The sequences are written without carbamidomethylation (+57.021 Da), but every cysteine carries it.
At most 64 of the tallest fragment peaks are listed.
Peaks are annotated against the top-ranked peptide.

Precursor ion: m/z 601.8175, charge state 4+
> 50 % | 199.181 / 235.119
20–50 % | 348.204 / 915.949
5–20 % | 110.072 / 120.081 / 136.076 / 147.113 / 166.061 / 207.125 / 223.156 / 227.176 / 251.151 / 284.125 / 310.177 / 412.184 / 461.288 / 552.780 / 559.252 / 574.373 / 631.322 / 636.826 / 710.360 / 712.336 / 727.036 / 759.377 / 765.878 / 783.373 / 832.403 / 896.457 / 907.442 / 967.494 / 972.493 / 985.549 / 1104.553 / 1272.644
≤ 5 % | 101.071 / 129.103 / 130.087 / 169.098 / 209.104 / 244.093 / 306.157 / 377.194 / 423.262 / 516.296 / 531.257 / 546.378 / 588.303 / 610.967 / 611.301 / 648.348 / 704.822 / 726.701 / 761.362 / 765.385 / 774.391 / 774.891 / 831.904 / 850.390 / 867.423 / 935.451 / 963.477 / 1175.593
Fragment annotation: y1 +K 147.11 | y2 +Y 310.18 | y3 +L 423.26 | y5 +CE 712.34 | y6 +A 783.37 | y7 +L 896.46 | y8 +A 967.49 | y9 +H 1104.55 | y9++ 552.78 | y10 +A 1175.59 | y10++ 588.30 | y11 +P 1272.64 | y11++ 636.83 | y12++ +F 710.36 | y13++ +Q 774.39 | y14++ +D 831.90 | y15++ +A 867.42 | y16++ +P 915.95 | y16+++ 610.97 | y17++ +I 972.49 | y19+++ +PH 726.70 | b2 +LL 227.18 | b4 +PH 461.29 | b5 +I 574.37 | b9 985.55 | y1-H2O 129.10 | y1-NH3 130.09 | y13-H2O++ 765.39 | y13-NH3++ 765.88 | y16-NH3++ 907.44 | y17-H2O++ 963.48 | a2 199.18 | a5 546.38 | internal PA 169.10 | internal PH-CO 207.13 | internal AH 209.10 | internal HI-CO 223.16 | internal PH 235.12 | internal DQ 244.09 | internal HI 251.15 | internal PAD 284.13 | internal PAH 306.16 | internal LPH 348.20 | internal PAHA 377.19 | internal PADQ 412.18 | internal PHIPA 516.30 | internal PADQF 559.25 | internal PHIPAD 631.32 | Q immonium 101.07 | H immonium 110.07 | F immonium 120.08 | Y immonium 136.08 | y16+++ isotope 611.30 | y19+++ isotope 727.04 | y13++ isotope 774.89 | y14++ isotope 832.40
Likeliest peptide: LLPHIPADQFPAHALACELYK
Assignment confidence: 99%
Molecular formula: C112H170N28O29S
Calculated mass: 2403.2409 Da
Error: -0.0 ppm
Share of listed intensity explained: 95%
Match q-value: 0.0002
Protein: Tryptophanase (tnaA, Q9KN05)
Position in protein: 367-387
Organism: Vibrio cholerae
Observed mass: 2403.241 Da
Order taken from the database: P3-H4, C17-E18

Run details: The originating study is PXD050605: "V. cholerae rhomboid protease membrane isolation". Sample source (organism): Vibrio cholerae O1 biovar El Tor str. N16961. Recorded for this sample: strain: N16961; material: membrane fraction; fraction: gel band 10. Proteolytic enzyme: trypsin. Tandem mass spectra were obtained on Orbitrap Fusion Lumos.